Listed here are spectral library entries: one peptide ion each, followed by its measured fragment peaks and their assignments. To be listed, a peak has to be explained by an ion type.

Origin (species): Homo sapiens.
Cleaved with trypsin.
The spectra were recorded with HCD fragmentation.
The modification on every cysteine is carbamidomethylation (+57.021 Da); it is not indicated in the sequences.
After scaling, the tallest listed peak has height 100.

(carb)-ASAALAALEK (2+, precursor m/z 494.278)
131.081(11.2%) [int(SA-CO)]
159.077(19.3%) [int(SA)]
184.072(56.9%) [b2-H2O]
185.129(9.0%) [int(AL)]
212.103(15.8%) [int(SAA-H2O)]
230.114(10.7%) [int(SAA)]
255.109(44.1%) [b3-H2O]
256.166(40.1%) [int(AAL)]
258.143(16.1%) [y2-H2O]
273.119(49.6%) [b3]
276.155(11.2%) [y2]
344.156(19.9%) [b4]
389.240(19.8%) [y3]
460.276(17.5%) [y4]
531.310(89.0%) [y5]
644.397(85.9%) [y6]
715.433(100.0%) [y7]
786.469(54.3%) [y8]
873.499(66.7%) [y9]
How sure: high

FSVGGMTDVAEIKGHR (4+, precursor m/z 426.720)
110.073(4.6%) [immonium H]
120.083(100.0%) [immonium F]
159.115(30.8%) [int(SV-CO)]
171.116(4.4%) [int(VA)]
173.095(4.9%) [int(AE-CO)]
175.121(24.2%) [y1]
187.110(24.5%) [int(SV)]
201.090(8.6%) [int(AE)]
207.115(12.5%) [a2]
215.105(9.3%) [int(DV)]
217.085(8.1%) [int(TD)]
235.111(8.2%) [b2]
305.697(18.8%) [y5 2+]
361.212(8.6%) [y6-H2O 2+]
369.204(30.4%) [y3]
405.738(42.6%) [y7 2+]
430.212(7.9%) [b5-H2O]
448.224(7.5%) [b5]
455.273(41.9%) [y8 2+]
497.300(34.1%) [y4]
512.789(40.3%) [y9 2+]
563.312(40.9%) [y10 2+]
610.388(28.7%) [y5]
676.851(40.3%) [y13-H2O 2+]
810.469(38.0%) [y7]
How sure: high